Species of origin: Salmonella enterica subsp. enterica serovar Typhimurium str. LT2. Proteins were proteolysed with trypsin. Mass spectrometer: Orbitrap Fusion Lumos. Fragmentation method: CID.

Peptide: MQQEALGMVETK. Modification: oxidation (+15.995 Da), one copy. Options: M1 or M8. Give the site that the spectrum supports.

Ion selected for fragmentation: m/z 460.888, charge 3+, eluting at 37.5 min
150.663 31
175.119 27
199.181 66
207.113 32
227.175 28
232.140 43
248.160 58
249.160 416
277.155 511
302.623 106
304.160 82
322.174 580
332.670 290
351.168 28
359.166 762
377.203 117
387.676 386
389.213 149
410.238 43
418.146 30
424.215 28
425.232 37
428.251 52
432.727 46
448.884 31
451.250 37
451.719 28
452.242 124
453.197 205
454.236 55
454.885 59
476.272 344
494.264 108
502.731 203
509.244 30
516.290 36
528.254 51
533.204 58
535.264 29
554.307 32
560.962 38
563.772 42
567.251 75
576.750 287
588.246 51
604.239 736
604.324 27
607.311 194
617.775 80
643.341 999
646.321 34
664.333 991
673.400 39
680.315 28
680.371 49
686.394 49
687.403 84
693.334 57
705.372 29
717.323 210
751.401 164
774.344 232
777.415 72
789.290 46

The site is M1: M(+15.99)QQEALGMVETK. y6^2 at 332.670, b5 at 604.239 and y6 at 664.333 can be explained by M1 but not by M8.

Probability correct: 0.99
Fragment matches: y2 248.160; y5^2 304.160; y6^2 332.670; y3 377.203; y7^2 389.213; p-18^3 454.885; y4 476.272; b4 533.204; b5 604.239; y5 607.311; y6-18 646.321; y6 664.333; b6 717.323; b7 774.344; y7 777.415